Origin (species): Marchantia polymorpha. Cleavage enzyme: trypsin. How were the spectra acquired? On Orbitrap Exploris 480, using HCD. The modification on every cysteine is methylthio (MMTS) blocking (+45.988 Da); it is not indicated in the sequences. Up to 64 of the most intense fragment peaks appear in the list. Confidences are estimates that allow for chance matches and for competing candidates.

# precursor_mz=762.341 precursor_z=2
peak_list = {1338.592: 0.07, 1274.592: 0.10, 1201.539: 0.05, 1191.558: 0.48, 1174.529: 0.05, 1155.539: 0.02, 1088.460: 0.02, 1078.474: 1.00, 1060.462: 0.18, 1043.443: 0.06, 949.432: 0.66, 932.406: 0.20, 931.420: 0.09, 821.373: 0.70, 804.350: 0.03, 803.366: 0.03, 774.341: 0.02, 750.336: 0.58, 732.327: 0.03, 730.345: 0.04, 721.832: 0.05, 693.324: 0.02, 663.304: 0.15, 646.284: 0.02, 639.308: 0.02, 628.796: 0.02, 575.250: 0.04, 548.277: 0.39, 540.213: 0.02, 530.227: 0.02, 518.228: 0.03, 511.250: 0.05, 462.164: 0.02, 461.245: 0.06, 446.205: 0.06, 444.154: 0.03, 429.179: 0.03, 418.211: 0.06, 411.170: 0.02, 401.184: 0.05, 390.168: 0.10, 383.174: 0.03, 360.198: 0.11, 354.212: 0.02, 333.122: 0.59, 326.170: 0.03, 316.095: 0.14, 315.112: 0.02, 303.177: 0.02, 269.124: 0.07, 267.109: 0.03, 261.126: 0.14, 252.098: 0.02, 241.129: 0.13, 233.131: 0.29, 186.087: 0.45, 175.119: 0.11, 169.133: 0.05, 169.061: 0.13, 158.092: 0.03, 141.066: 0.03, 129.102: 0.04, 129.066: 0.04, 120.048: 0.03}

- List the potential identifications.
  GQM(+15.99)IEQASDSTGQR, very high, 99%

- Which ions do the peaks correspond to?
  - y1, 175.119
- y2, 303.177
- y3, 360.198
- y4, 461.245
- y5, 548.277
- y6, 663.304
- y7, 750.336
- y8, 821.373
- y9, 949.432
- y10, 1078.474
- y11, 1191.558
- y12, 1338.592
- b2, 186.087
- b3, 333.122
- b4, 446.205
- b5, 575.250
- b7, 774.341
- y6-NH3, 646.284
- y7-H2O, 732.327
- y8-H2O, 803.366
- y8-NH3, 804.350
- y9-H2O, 931.420
- y9-NH3, 932.406
- y10-H2O, 1060.462
- y11-NH3, 1174.529
- y12-CH4SO, 1274.592
- b2-NH3, 169.061
- b3-CH4SO, 269.124
- b3-H2O, 315.112
- b3-NH3, 316.095
- b4-NH3, 429.179
- b5-CH4SO, 511.250
- b6-CH4SO, 639.308
- a2, 158.092
- a4, 418.211
- precursor-CH4SO²⁺, 730.345
- internal-M(+15.99)I-CO, 233.131
- internal-M(+15.99)I, 261.126
- internal-M(+15.99)IE, 390.168
- internal-QM(+15.99)IE, 518.228